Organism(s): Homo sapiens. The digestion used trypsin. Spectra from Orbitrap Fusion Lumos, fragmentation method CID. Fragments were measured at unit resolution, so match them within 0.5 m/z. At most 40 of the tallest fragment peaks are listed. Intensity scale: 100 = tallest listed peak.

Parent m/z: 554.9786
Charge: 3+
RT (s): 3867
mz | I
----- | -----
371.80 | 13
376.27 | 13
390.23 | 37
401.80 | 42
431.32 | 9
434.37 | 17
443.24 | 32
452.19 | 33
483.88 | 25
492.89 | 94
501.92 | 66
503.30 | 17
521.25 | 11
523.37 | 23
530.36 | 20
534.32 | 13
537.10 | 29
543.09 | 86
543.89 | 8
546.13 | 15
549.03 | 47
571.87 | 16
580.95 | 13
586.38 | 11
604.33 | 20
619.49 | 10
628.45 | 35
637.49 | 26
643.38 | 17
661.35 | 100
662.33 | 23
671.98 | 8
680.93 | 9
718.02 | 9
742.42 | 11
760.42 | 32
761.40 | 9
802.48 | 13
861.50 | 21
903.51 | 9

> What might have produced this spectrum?
- DIK(+229.16)DTTVGTLSQR, probability 99%

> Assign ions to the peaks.
390.23 [y3+] | 401.80 [b5++] | 431.32 [y8++] | 443.24 [b6-H2O++] | 452.19 [b6++] | 492.89 [b7-H2O++] | 501.92 [b7++] | 503.30 [y4+] | 521.25 [b8-H2O++] | 530.36 [b8++ or y10-H2O++] | 549.03 [precursor-H2O+++] | 571.87 [b9-H2O++] | 580.95 [b9++] | 586.38 [b3+] | 604.33 [y5+] | 628.45 [b10-H2O++] | 637.49 [b10++] | 643.38 [y6-H2O+] | 661.35 [y6+] | 662.33 [y6+ 13C] | 671.98 [b11-H2O++] | 680.93 [b11++] | 718.02 [y11++] | 742.42 [y7-H2O+] | 760.42 [y7+] | 761.40 [y7+ 13C] | 802.48 [b5+] | 861.50 [y8+] | 903.51 [b6+]

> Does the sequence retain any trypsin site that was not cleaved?
After K3; 1 in total.

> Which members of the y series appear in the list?
y3, y4, y5, y6, y7, y8 and y11.

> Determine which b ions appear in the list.
b3, b5, b6, b7, b9, b10 and b11.